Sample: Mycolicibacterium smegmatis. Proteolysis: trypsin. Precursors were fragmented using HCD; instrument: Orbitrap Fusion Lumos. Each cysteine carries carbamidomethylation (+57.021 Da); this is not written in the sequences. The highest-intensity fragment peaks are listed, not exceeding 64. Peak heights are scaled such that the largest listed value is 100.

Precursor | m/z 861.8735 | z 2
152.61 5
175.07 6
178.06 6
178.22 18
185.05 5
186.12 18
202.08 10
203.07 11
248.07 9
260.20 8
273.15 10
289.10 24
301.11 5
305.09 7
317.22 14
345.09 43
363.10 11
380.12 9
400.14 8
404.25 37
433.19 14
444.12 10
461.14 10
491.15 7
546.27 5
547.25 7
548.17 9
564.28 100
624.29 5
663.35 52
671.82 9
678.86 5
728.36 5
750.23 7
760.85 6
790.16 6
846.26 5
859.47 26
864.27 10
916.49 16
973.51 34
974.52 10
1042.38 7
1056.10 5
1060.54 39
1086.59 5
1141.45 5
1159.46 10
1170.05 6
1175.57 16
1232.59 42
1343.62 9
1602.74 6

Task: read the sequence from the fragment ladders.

In neutral form, the 2+ precursor at m/z 861.8735 has a mass of 1721.732 Da.

The y ladder begins at 19.018 (water plus a proton) and is read from the C-terminus:
y2 260.20: +241.18 = a gap (could be K + L/I, in either order)
y3 317.22: +57.02 = G
y4 404.25: +87.03 = S
y5 564.28: +160.03 = C(+57.02)
y6 663.35: +99.07 = V
y8 859.47: +196.12 = a gap (could be P + V, in either order)
y9 916.49: +57.02 = G
y10 973.51: +57.02 = G
y11 1060.54: +87.03 = S
y12 1175.57: +115.03 = D
y13 1232.59: +57.02 = G
Delta (MH+ - last y): 490.15 = residues not identified by this step

b-ion ladder, read starting at the N-terminus, from a single proton (1.007):
b2 203.07: +202.06 = a gap (could be A + M, or D + S, in either order)
b3 363.10: +160.03 = C(+57.02)
b4 491.15: +128.05 = Q
b5 548.17: +57.02 = G
b7 750.23: +202.06 = a gap (could be A + M, or D + S, in either order)
b(n) 864.27: +114.04 = perhaps N, or G + G
b(n) 1159.46: +295.19 = residues not identified by this step

That gives [gap 202.06]CQGDSGG[gap 196.12]VCSG[gap 241.18]; these steps do not settle the rest.

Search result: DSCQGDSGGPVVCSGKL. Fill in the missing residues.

The gap of 202.06 is DS, calculated 202.059.
The gap of 196.12 is PV, calculated 196.121.
The gap of 241.18 is KL, calculated 241.179.
Its calculated mass is 1721.735 Da, and the precursor gives 1721.732.

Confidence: 0.99
Peak annotations: y5 564.28; y6 663.35; b3-H2O 345.09; y13 1232.59; y11 1060.54; y4 404.25; y10 973.51; y8 859.47; internal CQ 289.10; internal GK 186.12; y12 1175.57; y9 916.49; internal CSGK 433.19; y3 317.22; b2 203.07; b3 363.10; internal CQGD 461.14; b12 1159.46; b9 864.27; internal SGG 202.08; internal SGK 273.15; b5 548.17; y14-H2O 2+ 671.82; internal SC 248.07; y14-NH3 1343.62; y2 260.20; b4 491.15; b7 750.23; b11-H2O 1042.38; internal CSG 305.09; y5-NH3 547.25; a2 175.07; y15 2+ 760.85; b12-H2O 1141.45; b9-H2O 846.26; b2-H2O 185.05; internal QGD 301.11; y5-H2O 546.27